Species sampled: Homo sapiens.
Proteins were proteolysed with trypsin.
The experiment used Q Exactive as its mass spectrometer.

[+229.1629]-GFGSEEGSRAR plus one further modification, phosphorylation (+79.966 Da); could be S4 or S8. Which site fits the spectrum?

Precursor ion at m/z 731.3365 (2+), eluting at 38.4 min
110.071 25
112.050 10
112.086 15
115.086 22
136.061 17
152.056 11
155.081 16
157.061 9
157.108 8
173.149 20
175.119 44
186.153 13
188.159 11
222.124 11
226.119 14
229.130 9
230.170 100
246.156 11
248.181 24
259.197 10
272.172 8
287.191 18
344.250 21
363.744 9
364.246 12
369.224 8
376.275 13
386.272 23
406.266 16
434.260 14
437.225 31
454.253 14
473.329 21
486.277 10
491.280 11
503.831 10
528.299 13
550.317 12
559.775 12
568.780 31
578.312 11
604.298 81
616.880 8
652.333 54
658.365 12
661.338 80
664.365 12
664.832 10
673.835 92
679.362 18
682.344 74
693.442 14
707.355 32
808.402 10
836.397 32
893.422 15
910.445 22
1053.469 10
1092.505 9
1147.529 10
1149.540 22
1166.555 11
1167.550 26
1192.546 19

On the basis of b5 at 707.355, b6 at 836.397 and b7 at 893.422, the site that fits is S8, not S4. Site: S8. Peptide: [+229.1629]-GFGSEEGS[+79.9663]RAR.

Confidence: very strong
Fragment ions: {"230.170": "tag ion", "682.344": "p-H3PO4(2+)", "175.119": "y1", "836.397": "b6", "707.355": "b5", "679.362": "a5", "287.191": "b1", "406.266": "a2", "112.086": "imm. R-NH3", "893.422": "b7", "434.260": "b2", "528.299": "y5-H3PO4", "550.317": "a4", "559.775": "b9-H3PO4(2+)", "246.156": "y2", "491.280": "b3", "578.312": "b4", "808.402": "a6", "259.197": "a1", "229.130": "y2-NH3", "157.108": "y1-H2O"}